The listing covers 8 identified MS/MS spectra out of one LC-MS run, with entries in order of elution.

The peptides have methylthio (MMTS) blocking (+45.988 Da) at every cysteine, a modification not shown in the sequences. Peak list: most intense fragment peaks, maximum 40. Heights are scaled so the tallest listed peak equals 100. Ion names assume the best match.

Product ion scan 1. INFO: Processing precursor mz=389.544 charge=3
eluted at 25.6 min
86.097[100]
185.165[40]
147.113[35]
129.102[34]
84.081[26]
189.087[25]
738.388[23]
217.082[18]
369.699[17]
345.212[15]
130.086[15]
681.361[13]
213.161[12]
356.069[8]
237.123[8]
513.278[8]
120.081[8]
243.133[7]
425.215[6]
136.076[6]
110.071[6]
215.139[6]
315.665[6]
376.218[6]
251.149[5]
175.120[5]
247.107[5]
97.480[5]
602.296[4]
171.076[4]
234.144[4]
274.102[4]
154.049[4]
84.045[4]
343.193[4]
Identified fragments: 147.113: y1 +K, 376.218: y4 +TGA, 513.278: y5 +H, 681.361: y7 +PA, 738.388: y8 +G, 369.699: y8^2+, 213.161: b2 +IV, 129.102: y1-18, 130.086: y1-17, 425.215: y9-18^2+, 185.165: a2, 189.087: internal-SE-28, 217.082: internal-SE, 274.102: internal-SEG, 84.045: immonium E-18, 84.081: immonium K-17, 86.097: immonium L/I, 110.071: immonium H
Top hit: IVSEGPAHTGAK (prob. 99%)
Modifications: none
Calculated mass: 1165.6091 Da
Bond coverage: 6 of 11
Protein: Coronin-like protein (CRN1, Q06440)
Species: Saccharomyces cerevisiae

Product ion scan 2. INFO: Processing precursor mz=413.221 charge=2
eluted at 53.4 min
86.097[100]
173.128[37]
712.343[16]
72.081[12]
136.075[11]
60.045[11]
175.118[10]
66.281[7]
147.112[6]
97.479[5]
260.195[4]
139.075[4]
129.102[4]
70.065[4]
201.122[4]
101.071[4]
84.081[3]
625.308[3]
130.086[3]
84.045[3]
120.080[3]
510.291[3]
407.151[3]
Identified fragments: 147.112: y1 +K, 260.195: y2 +L, 510.291: y4 +SY, 625.308: y5 +D, 712.343: y6 +S, 201.122: b2 +LS, 129.102: y1-18, 130.086: y1-17, 173.128: a2, 60.045: immonium S, 84.081: immonium K-17, 86.097: immonium L/I, 136.075: immonium Y
Top hit: LSDSYLK (prob. 99%)
Modifications: none
Calculated mass: 824.4280 Da
Bond coverage: 5 of 6
Protein: rRNA biogenesis protein RRP5 (RRP5, Q05022)
Species: Saccharomyces cerevisiae

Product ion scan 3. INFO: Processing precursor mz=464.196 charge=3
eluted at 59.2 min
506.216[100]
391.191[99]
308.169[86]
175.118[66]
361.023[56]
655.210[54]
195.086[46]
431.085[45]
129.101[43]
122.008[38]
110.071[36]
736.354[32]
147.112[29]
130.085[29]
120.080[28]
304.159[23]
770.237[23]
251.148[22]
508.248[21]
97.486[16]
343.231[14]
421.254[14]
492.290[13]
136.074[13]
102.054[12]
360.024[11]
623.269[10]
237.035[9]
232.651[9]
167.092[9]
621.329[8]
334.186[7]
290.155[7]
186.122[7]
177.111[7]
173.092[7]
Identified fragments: 175.118: y1 +R, 304.159: y2 +E, 391.191: y3 +S, 506.216: y4 +D, 655.210: y5 +C, 770.237: y6 +D, 308.169: b3 +IGH, 421.254: b4 +L, 492.290: b5 +A, 621.329: b6 +E, 736.354: b7 +D, 290.155: b3-18, 167.092: internal-GH-28, 195.086: internal-GH, 251.148: internal-HL, 102.054: immonium E, 110.071: immonium H
Top hit: IGHLAEDCDSER (prob. 99%)
Modifications: only the fixed ones
Calculated mass: 1389.5653 Da
Bond coverage: 9 of 11
Protein: Zinc finger protein GIS2 (GIS2, P53849)
Species: Saccharomyces cerevisiae

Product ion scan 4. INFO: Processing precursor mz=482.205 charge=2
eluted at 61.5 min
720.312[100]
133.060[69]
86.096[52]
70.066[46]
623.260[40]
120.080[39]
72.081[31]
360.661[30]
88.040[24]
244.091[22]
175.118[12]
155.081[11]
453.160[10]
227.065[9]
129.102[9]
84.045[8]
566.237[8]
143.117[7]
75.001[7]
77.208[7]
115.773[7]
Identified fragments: 175.118: y1 +R, 453.160: y3 +CE, 566.237: y4 +L, 623.260: y5 +G, 720.312: y6 +P, 360.661: y6^2+, 244.091: b2 +DQ, 227.065: b2-17, 88.040: a1, 155.081: internal-PG, 70.066: immonium P, 84.045: immonium E-18, 86.096: immonium L/I
Top hit: DQPGLCER (prob. 99%)
Modifications: only the fixed ones
Calculated mass: 962.3950 Da
Bond coverage: 5 of 7
Protein: Lysine--tRNA ligase, cytoplasmic (KRS1, P15180)
Species: Saccharomyces cerevisiae

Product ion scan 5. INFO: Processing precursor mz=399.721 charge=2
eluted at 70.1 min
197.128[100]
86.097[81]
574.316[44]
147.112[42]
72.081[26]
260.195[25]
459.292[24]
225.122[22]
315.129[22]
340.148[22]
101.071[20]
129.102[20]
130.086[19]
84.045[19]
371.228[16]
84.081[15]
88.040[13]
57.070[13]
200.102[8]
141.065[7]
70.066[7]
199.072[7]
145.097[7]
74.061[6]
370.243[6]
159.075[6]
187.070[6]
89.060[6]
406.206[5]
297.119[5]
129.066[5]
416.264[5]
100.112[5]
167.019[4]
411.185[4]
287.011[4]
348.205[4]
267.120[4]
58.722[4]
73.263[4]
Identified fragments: 147.112: y1 +K, 260.195: y2 +I, 459.292: y4 +AQ, 574.316: y5 +D, 225.122: b2 +[Gln->pyro-Glu]-QL, 340.148: b3 +D, 411.185: b4 +A, 129.102: y1-18, 130.086: y1-17, 370.243: y3-18, 371.228: y3-17, 84.045: a1, 197.128: a2, 159.075: internal-DA-28, 187.070: internal-DA, 200.102: internal-AQ, 315.129: internal-DAQ, 84.081: immonium K-17, 86.097: immonium L/I, 88.040: immonium D, 101.071: immonium Q
Top hit: [Gln->pyro-Glu]-QLDAQIK (prob. 99%)
Modifications: cyclisation to pyroglutamate on the N-terminus
Calculated mass: 797.4283 Da
Bond coverage: 5 of 6
Protein: Nuclear segregation protein BFR1 (BFR1, P38934)
Species: Saccharomyces cerevisiae

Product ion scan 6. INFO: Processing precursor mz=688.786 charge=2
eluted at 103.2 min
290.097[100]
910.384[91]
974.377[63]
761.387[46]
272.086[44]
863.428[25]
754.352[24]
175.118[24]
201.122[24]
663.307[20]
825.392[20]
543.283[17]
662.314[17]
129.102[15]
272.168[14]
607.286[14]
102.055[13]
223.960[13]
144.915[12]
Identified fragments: 175.118: y1 +R, 272.168: y2 +P, 607.286: y5 +STM[Oxidation], 754.352: y6 +F, 825.392: y7 +A, 974.377: y8 +C, 290.097: b3 +SSD, 543.283: y5-64, 761.387: y7-64, 910.384: y8-64, 272.086: b3-18
Top hit: SSDLCAFSTM[Oxidation]PR (prob. 99%)
Modifications: oxidation on M10
Calculated mass: 1375.5570 Da
Bond coverage: 7 of 11

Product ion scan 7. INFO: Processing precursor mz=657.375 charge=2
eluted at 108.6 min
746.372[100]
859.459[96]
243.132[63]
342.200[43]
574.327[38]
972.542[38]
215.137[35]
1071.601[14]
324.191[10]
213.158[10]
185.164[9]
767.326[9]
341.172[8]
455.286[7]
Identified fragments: 574.327: y5, 746.372: y7 +GD, 859.459: y8 +L, 972.542: y9 +I, 1071.601: y10 +V, 243.132: b2 +EL, 342.200: b3 +V, 455.286: b4 +I, 324.191: b3-18, 215.137: a2, 185.164: internal-LV-28, 213.158: internal-LV
Top hit: ELVILGDSNVVR (prob. 90%)
Modifications: none
Calculated mass: 1312.7351 Da
Bond coverage: 5 of 11
Protein: Polyphosphatase (PPX1, P38698)
Species: Saccharomyces cerevisiae

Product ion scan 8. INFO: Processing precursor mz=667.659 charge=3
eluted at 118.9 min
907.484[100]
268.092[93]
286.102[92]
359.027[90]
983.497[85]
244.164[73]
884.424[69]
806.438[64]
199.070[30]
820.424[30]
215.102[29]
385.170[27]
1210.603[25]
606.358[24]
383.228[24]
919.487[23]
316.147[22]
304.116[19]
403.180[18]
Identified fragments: 244.164: y2 +PK, 884.424: y7, 983.497: y8 +V, 1210.603: y10 +NI, 304.116: b3 +[Acetyl]-SSS, 403.180: b4 +V, 820.424: y7-64, 199.070: b2-18, 286.102: b3-18, 385.170: b4-18
Top hit: [Acetyl]-SSSVASTENIVENM[Oxidation]LHPK (prob. 90%)
Modifications: acetylation on the N-terminus and oxidation on M14
Calculated mass: 1999.9521 Da
Bond coverage: 6 of 17
Protein: D-arabinose dehydrogenase [NAD(P)+] heavy chain (ARA1, P38115)
Species: Saccharomyces cerevisiae

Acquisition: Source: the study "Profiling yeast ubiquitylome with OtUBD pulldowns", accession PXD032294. The sample is from Saccharomyces cerevisiae. The protein sample was treated with trypsin for digestion. Run on Q Exactive.